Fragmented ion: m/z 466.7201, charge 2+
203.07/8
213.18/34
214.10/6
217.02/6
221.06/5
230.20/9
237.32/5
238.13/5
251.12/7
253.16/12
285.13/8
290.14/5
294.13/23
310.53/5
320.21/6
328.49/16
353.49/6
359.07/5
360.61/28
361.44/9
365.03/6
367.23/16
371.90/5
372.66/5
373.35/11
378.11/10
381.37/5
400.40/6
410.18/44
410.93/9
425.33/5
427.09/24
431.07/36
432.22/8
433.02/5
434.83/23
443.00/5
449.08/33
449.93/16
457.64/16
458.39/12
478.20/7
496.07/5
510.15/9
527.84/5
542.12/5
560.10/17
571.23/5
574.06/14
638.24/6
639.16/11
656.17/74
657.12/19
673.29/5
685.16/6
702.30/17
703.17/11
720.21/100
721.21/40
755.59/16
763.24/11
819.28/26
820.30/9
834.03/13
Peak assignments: 294.13 [y2]; 431.07 [y3]; 560.10 [y4]; 720.21 [y5]; 360.61 [y5^2]; 819.28 [y6]; 410.18 [y6^2]; 213.18 [b2]; 373.35 [b3]; 639.16 [b5]; 542.12 [y4-H2O]; 702.30 [y5-H2O]; 457.64 [precursor-H2O^2]; 432.22 [y3 isotope]; 721.21 [y5 isotope]; 820.30 [y6 isotope]
Matches:
1) LVC[+57.0215]EHM[+15.9949]K - 0.99
Modified residues: carbamidomethylation on C3 and oxidation on M6
Formula: C38H65N11O12S2
Calculated monoisotopic mass: 931.4256 Da
Bonds covered: 5 of 6
Measured neutral mass: 931.426 Da

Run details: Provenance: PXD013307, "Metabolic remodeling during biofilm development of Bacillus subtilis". The origin of the sample is Bacillus subtilis subsp. subtilis NCIB 3610 = ATCC 6051 = DSM 10. The proteins underwent trypsin digestion. Fragmentation type: HCD. Expect fragment mass errors of up to 0.5 m/z.